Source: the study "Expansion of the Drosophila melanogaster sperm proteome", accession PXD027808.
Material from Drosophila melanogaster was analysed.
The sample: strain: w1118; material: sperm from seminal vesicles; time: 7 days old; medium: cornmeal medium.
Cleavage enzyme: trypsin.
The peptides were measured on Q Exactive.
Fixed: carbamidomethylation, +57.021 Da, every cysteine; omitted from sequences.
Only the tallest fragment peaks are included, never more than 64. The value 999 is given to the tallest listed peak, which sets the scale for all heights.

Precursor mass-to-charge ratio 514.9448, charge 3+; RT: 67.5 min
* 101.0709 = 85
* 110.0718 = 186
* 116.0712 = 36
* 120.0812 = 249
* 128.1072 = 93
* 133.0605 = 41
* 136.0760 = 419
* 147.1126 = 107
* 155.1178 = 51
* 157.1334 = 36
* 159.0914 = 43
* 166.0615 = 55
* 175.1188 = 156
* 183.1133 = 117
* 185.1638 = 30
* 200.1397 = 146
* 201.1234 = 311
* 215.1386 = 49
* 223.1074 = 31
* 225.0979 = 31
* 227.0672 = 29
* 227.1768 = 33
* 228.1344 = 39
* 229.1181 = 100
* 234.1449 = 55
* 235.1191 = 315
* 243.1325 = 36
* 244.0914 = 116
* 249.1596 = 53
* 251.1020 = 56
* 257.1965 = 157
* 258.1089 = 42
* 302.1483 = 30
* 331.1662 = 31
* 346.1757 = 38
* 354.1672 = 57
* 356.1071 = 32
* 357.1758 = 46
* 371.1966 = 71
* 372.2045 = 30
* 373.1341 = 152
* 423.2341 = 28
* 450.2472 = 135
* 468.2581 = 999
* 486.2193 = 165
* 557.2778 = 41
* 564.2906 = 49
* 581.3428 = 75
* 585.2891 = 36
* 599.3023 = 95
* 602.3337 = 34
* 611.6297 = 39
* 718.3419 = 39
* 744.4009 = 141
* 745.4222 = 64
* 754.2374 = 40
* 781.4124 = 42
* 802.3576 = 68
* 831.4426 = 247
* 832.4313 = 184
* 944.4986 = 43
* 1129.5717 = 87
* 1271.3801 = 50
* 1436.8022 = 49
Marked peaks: 101.0709 -> immonium Q | 110.0718 -> immonium H | 136.0760 -> immonium Y | 147.1126 -> y1 | 201.1234 -> a2 | 215.1386 -> int EL-CO | 223.1074 -> int SY-CO | 225.0979 -> int HS | 227.1768 -> int LL | 229.1181 -> b2 | 234.1449 -> y2 | 235.1191 -> int PH | 243.1325 -> int EL | 244.0914 -> int DQ | 251.1020 -> int SY | 258.1089 -> int QE | 357.1758 -> b3 | 373.1341 -> int DQE | 450.2472 -> y4-H2O | 468.2581 -> y4 | 486.2193 -> b4 | 581.3428 -> y5 | 599.3023 -> b5 | 744.4009 -> y6 | 781.4124 -> b7-H2O | 831.4426 -> y7
Possible sequences:
* LDQELLSYIPHSK | almost certain
Matched intensity: 62% | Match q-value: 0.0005 | Protein: GEO11848p1 (Dmel\CG30324, Q058Z8) | Protein's organism: Drosophila melanogaster | Order not fixed by the main ion series: L1-D2, P10-H11